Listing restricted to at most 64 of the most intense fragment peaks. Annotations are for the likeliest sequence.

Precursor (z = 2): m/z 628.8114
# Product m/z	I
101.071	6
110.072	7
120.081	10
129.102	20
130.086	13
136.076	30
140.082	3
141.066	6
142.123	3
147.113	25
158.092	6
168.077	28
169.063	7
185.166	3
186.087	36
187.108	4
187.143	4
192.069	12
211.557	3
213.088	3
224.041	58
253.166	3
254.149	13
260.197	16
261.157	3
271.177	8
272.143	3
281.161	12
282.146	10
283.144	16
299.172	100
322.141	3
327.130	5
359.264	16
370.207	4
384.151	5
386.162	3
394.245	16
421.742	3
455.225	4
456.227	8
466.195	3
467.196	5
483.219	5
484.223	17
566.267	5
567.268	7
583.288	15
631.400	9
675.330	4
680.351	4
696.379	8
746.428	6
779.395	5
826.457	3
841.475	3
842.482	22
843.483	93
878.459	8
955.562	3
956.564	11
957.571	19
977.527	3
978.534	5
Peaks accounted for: 147.113: y1 +K; 261.157: y2 +N; 675.330: y6; 322.141: b3 +TGY; 129.102: y1-H2O; 130.086: y1-NH3; 141.066: b2-H2O; 120.081: F immonium; 136.076: Y immonium
Putative IDs:
#1 TGYFLLEDGNK [90%]
Mass error: -0.2 ppm
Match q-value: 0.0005
Protein: Peptidyl-prolyl cis-trans isomerase B (ppiB, P35137)
Protein's organism: Bacillus subtilis
Precursor neutral mass: 1255.608 Da

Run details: Organism(s): Bacillus subtilis subsp. subtilis str. 168. Conditions of this sample: strain: 168. Digestion: trypsin. Which instrument? Q Exactive.